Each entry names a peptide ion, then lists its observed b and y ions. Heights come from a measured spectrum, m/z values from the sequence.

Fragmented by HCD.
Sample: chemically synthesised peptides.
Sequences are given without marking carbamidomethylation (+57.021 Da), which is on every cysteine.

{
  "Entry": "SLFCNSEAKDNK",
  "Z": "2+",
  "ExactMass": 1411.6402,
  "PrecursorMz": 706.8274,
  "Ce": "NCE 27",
  "masses": [147.113, 201.123, 261.156, 348.192, 376.183, 504.278, 508.222, 533.235, 575.315, 606.769, 622.265, 663.311, 704.357, 709.297, 791.389, 838.340, 905.432, 909.377, 1037.472, 1065.463, 1152.499, 1212.531, 1266.542],
  "heights": [8, 37, 44, 14, 16, 9, 4, 23, 14, 100, 1, 9, 9, 3, 18, 2, 27, 3, 1, 33, 21, 22, 5],
  "ann": ["y1", "b2", "y2", "b3", "y3", "y4", "b4", "y9++", "y5", "y10++", "b5", "y11++", "y6", "b6", "y7", "b7", "y8", "b8", "b9", "y9", "b10", "y10", "b11"]
}

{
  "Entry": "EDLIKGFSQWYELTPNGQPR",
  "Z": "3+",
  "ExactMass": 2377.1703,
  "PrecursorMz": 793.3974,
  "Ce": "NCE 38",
  "masses": [175.119, 245.077, 272.172, 286.151, 334.677, 358.161, 457.252, 471.245, 571.295, 668.347, 769.395, 803.430, 882.479, 1011.522, 1018.520, 1174.585, 1204.600],
  "heights": [14, 22, 16, 3, 13, 20, 9, 6, 12, 100, 27, 2, 22, 19, 9, 7, 2],
  "ann": ["y1", "b2", "y2", "y5++", "y6++", "b3", "y4", "b4", "y5", "y6", "y7", "b7", "y8", "y9", "b9", "y10", "b10"]
}

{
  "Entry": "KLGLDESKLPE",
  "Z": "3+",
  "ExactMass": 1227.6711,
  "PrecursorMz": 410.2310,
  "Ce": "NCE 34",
  "masses": [148.060, 242.186, 245.113, 264.163, 299.208, 358.197, 412.292, 436.248, 486.292, 492.790, 527.319, 541.316, 573.324, 656.361, 702.367, 743.393, 871.488],
  "heights": [65, 11, 100, 2, 17, 13, 21, 2, 6, 10, 36, 2, 11, 5, 1, 9, 7],
  "ann": ["y1", "b2", "y2", "b5++", "b3", "y3", "b4", "b8++", "y4", "b9++", "b5", "b10++", "y5", "b6", "y6", "b7", "b8"]
}

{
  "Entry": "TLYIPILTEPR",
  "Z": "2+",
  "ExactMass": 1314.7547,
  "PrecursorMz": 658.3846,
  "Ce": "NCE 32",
  "masses": [175.119, 215.139, 272.172, 378.202, 401.214, 413.245, 469.787, 491.286, 502.262, 615.346, 728.430, 825.483, 938.567, 1101.630],
  "heights": [2, 39, 8, 42, 1, 13, 2, 2, 4, 8, 4, 100, 9, 14],
  "ann": ["y1", "b2", "y2", "b3", "y3", "y7++", "y8++", "b4", "y4", "y5", "y6", "y7", "y8", "y9"]
}

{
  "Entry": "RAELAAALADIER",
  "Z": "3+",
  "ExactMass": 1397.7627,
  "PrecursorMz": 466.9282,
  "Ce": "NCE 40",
  "masses": [175.119, 302.158, 304.162, 306.677, 357.188, 417.246, 470.272, 532.273, 541.309, 603.310, 612.346, 683.383, 716.394, 787.431, 796.468, 858.468],
  "heights": [92, 3, 11, 3, 16, 49, 21, 50, 47, 100, 68, 72, 35, 11, 6, 4],
  "ann": ["y1", "y5++", "y2", "b6++", "b3", "y3", "b4", "y4", "b5", "y5", "b6", "b7", "y6", "y7", "b8", "y8"]
}

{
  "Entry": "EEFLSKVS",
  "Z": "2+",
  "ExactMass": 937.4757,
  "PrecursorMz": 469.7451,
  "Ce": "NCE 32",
  "masses": [106.050, 205.118, 259.092, 267.168, 333.213, 340.703, 406.161, 420.245, 533.329, 680.398],
  "heights": [24, 11, 39, 3, 29, 7, 10, 100, 44, 33],
  "ann": ["y1", "y2", "b2", "y5++", "y3", "y6++", "b3", "y4", "y5", "y6"]
}